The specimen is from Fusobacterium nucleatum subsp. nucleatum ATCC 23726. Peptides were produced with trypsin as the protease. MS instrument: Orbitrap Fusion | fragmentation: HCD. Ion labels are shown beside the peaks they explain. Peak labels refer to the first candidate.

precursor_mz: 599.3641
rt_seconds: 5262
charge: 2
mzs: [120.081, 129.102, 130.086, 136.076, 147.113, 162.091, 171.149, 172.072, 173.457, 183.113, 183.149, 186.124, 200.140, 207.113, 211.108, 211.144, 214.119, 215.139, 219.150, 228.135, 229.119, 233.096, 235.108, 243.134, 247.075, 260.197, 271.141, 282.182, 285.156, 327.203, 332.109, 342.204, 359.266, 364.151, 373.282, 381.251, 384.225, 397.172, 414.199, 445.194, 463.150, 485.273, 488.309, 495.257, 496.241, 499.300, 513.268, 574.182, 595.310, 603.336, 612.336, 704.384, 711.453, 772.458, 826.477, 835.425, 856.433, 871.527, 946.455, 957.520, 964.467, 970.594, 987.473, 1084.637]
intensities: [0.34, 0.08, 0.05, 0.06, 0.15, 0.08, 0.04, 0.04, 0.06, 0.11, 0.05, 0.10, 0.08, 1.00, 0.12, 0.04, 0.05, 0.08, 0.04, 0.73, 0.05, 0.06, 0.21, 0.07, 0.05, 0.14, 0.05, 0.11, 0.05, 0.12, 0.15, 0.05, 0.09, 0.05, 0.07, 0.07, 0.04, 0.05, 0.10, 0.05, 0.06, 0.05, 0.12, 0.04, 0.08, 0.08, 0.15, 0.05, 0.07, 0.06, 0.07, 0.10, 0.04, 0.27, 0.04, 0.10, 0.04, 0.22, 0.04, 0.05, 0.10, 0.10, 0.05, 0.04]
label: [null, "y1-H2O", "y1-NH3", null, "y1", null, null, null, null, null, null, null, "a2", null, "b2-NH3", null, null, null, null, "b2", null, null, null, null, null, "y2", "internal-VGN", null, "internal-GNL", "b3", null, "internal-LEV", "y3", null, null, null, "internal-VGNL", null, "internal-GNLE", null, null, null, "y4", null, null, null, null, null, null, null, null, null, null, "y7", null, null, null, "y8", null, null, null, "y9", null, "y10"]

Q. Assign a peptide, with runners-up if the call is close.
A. INVVGNLEVIK
Posterior probability: 99%
Competing matches: nothing close
Looks chimeric with: SFEMTDDLLK, 2+, precursor 599.79. Ions: b2 235.108, b3 364.151, y3 373.282, y5 603.336, y6 704.384, y7 835.425, y8 964.467